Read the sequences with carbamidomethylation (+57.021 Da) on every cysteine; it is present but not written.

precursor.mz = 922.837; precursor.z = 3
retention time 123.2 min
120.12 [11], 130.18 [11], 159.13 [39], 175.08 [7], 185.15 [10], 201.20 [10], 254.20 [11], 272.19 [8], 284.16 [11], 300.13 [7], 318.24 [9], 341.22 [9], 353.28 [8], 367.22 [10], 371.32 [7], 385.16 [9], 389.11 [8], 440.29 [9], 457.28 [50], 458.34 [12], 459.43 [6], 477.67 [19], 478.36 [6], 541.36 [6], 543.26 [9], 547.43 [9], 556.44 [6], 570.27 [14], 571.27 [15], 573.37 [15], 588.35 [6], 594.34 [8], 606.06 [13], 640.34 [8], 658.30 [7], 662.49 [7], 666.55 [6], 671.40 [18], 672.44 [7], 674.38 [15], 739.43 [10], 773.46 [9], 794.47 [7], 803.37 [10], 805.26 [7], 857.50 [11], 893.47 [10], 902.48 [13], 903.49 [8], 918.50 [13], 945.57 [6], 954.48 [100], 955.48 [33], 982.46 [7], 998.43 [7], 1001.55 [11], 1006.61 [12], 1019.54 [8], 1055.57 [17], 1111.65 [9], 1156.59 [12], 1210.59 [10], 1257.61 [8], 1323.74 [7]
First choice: FGLPGVSGPVSLVIWTTTPWTLPANR
Estimated confidence: 99%
Formula: C131H200N32O34 | Monoisotopic mass: 2765.4905 Da | Matched intensity: 58% | Bonds covered: 16 of 25 | Neutral mass: 2765.489 Da
Peak assignments: 120.12 (immonium F), 159.13 (immonium W), 175.08 (y1+), 272.19 (y2-NH3+), 300.13 (b3-H2O+), 318.24 (b3+), 440.29 (y4-NH3+), 457.28 (y4+), 458.34 (y4+ 13C), 477.67 (y8++), 556.44 (b12++), 570.27 (y5+), 571.27 (b6+), 606.06 (b13++), 640.34 (b7-H2O+), 658.30 (b7+), 662.49 (b14++), 671.40 (y6+), 672.44 (y6+ 13C), 794.47 (b9-H2O+), 857.50 (y7+), 893.47 (b10-H2O+), 954.48 (y8+), 998.43 (b11+), 1055.57 (y9+), 1111.65 (b12+), 1156.59 (y10+), 1210.59 (b13+), 1257.61 (y11+), 1323.74 (b14+)

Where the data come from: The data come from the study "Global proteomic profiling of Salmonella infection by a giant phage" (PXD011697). Sample species: Salmonella phage SPN3US. Sample details: material: cells; medium: M9CA medium with glucose. Peptides were produced with trypsin as the protease. Instrument of acquisition: Orbitrap Fusion Lumos. Fragment tolerance: 0.5 m/z.